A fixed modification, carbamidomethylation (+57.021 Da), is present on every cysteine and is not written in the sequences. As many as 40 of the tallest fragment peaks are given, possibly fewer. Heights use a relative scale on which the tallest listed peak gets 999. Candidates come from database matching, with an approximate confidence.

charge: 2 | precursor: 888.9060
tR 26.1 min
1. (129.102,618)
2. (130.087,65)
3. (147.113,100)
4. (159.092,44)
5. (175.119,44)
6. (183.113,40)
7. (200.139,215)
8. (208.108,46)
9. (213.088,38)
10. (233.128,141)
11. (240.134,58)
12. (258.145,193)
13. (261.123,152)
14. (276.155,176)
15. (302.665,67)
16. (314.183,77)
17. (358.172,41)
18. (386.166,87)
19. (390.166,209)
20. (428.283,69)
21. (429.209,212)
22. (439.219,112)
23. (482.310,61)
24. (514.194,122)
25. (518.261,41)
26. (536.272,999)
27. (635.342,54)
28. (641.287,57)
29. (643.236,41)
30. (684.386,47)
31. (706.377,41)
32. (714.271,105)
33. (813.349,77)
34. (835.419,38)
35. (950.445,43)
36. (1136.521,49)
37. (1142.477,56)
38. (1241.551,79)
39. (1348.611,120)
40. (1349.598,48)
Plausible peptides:
1) AKNDPDWDEAVPYEK: 0.99
Theoretical neutral mass: 1775.8002 Da
Intensity explained: 88%
Bond coverage: 12 of 14
Neutral mass: 1775.797 Da
Residues the ladder does not order: A1-K2, P5-D6
Assigned peaks:
y4: 536.272
y1-H2O: 129.102
b2: 200.139
b4: 429.209
internal PYE: 390.166
y2-H2O: 258.145
y2: 276.155
internal PY: 261.123
internal PY-CO: 233.128
internal DPDW: 514.194
y11: 1348.611
y3: 439.219
internal PDWDEA: 714.271
y1: 147.113
b11: 1241.551
b3: 314.183
y1-NH3: 130.087
b6: 641.287
b10: 1142.477
y5: 635.342
y9: 1136.521
imm(W): 159.092
y8: 950.445
y4-H2O: 518.261
y6: 706.377
internal KND: 358.172
internal PDWDE: 643.236
b2-NH3: 183.113
internal DP: 213.088
y7: 835.419

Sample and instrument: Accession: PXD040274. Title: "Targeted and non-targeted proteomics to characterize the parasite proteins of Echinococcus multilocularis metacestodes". Derived from Echinococcus multilocularis. Sample details: material: metacestode vesicle tissue; method: nanoLC C18, Q Exactive, data-dependent label-free. Peptides were produced with trypsin as the protease. The data were collected using HCD fragmentation.